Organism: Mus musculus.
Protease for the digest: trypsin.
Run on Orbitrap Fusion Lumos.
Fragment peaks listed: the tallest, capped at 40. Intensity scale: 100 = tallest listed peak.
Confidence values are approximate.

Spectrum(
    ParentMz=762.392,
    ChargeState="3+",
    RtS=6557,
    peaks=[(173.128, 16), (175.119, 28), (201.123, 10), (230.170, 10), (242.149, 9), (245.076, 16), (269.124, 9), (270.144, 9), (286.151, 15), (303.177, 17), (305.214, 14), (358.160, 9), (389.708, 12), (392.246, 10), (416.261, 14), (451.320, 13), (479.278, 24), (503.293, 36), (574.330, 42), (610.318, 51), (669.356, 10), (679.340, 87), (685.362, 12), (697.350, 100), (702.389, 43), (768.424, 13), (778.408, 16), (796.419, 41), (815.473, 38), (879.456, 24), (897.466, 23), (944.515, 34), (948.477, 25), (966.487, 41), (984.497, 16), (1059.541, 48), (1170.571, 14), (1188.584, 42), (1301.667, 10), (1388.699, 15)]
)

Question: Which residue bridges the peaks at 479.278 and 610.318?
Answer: The spacing comes out at 131.040. That corresponds to methionine (M), residue mass 131.040.

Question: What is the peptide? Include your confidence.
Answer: {"(tmtpro)-SSMSVTSLEDELQASIQR": "99%"}

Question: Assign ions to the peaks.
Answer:
175.119: y1
303.177: y2
416.261: y3
503.293: y4
574.330: y5
702.389: y6
815.473: y7
944.515: y8
1059.541: y9
1188.584: y10
1301.667: y11
1388.699: y12
392.246: b1
479.278: b2
610.318: b3
697.350: b4
796.419: b5
897.466: b6
984.497: b7
286.151: y2-NH3
685.362: y6-NH3
1170.571: y10-H2O
679.340: b4-H2O
778.408: b5-H2O
879.456: b6-H2O
966.487: b7-H2O
669.356: a4
768.424: a5
173.128: VT-CO internal
201.123: VT internal
242.149: LQ internal
245.076: ED internal
358.160: LED internal
305.214: whole tag